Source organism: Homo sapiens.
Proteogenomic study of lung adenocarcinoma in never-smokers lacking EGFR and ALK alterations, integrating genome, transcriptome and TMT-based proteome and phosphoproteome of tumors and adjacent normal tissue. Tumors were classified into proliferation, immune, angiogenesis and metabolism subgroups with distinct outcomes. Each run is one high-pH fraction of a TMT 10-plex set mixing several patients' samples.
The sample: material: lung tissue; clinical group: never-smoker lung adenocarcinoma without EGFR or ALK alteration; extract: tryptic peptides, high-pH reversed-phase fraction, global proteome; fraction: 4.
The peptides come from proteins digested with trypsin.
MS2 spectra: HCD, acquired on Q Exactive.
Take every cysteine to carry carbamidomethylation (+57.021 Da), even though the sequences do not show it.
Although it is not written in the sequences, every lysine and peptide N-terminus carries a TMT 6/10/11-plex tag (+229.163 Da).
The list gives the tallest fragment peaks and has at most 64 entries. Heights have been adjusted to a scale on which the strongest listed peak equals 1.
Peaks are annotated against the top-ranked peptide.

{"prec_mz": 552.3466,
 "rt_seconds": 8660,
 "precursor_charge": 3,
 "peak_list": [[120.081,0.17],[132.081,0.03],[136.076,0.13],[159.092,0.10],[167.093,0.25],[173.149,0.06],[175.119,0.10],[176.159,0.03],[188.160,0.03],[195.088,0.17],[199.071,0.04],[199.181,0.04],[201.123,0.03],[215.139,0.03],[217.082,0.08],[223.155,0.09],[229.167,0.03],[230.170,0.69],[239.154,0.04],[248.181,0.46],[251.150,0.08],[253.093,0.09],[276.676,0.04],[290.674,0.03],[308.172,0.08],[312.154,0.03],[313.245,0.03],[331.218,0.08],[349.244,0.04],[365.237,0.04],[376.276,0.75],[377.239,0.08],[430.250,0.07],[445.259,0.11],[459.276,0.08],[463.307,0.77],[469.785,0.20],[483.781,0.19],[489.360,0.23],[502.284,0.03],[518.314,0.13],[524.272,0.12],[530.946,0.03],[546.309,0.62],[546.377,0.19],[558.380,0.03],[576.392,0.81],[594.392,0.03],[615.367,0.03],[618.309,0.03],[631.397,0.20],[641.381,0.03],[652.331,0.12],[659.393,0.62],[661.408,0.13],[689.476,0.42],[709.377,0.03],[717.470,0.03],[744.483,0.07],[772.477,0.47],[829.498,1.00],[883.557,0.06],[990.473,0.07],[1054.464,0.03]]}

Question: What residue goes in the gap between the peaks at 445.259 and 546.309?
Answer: Taking the difference yields 101.050, in agreement with threonine (T), residue mass 101.048.

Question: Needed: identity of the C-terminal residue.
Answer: Lysine, i.e. K.

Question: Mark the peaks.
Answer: internal GH-CO at 167.093, internal GH at 195.088, internal IS at 201.123, internal TL at 215.139, y2-H2O(2+) at 223.155, tag ion at 230.170, internal HL at 251.150, internal LGH at 308.172, b1 at 331.218, y1 at 376.276, b2 at 445.259, y2 at 463.307, b7(2+) at 483.781, a3 at 518.314, b3 at 546.309, y3-H2O at 558.380, y3 at 576.392, a4 at 631.397, b4-H2O at 641.381, b4 at 659.393, y4 at 689.476, a5 at 744.483, b5 at 772.477, b6 at 829.498, y6 at 883.557

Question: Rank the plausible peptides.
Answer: TNTLLGHLISK - 0.99

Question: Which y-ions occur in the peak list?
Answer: y1, y2, y3, y4 and y6.

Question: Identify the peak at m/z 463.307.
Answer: m/z 463.307 = y2; the last 2 residues (SK), charge 1+.